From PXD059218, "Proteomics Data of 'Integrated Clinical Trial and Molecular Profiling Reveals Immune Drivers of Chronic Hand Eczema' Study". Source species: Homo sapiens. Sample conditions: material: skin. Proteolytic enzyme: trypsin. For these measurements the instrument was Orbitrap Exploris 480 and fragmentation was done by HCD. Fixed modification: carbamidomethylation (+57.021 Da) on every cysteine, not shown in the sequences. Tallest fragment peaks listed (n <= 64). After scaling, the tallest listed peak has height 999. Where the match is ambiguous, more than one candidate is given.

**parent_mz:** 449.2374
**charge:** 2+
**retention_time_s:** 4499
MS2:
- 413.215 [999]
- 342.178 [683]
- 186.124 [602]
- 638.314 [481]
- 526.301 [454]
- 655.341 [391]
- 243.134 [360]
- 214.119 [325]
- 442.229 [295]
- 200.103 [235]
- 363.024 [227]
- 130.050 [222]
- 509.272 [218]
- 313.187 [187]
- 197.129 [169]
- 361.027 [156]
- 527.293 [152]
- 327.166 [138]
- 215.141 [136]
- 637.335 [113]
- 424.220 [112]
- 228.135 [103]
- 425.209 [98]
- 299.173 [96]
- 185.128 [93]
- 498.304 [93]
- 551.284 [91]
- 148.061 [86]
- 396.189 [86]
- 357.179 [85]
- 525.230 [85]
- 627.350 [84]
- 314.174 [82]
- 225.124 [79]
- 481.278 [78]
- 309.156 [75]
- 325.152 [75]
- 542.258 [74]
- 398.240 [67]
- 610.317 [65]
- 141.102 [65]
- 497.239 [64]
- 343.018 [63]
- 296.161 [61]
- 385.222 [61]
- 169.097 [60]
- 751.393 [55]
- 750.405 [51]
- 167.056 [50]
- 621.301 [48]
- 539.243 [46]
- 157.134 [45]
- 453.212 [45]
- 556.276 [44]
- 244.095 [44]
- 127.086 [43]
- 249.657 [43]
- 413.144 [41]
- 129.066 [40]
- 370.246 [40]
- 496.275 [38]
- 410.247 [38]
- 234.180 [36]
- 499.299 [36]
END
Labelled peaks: 148.06 y(1)+ | 413.22 y(3)+ | 526.30 y(4)+ | 655.34 y(5)+ | 243.13 b(2)+ | 130.05 y(1)-H2O+ | 396.19 y(3)-NH3+ | 509.27 y(4)-NH3+ | 637.34 y(5)-H2O+ | 638.31 y(5)-NH3+ | 751.39 y(6)-NH3+ | 225.12 b(2)-H2O+ | 215.14 a(2)+
Suggested sequence: ELELKHE, probability 90%
Formula: C39H64N10O14 | Precursor error: -0.1 ppm | Matched intensity: 39% | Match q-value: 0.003 | Neutral mass: 896.460 Da | Order taken from the database: E1-L2, K5-H6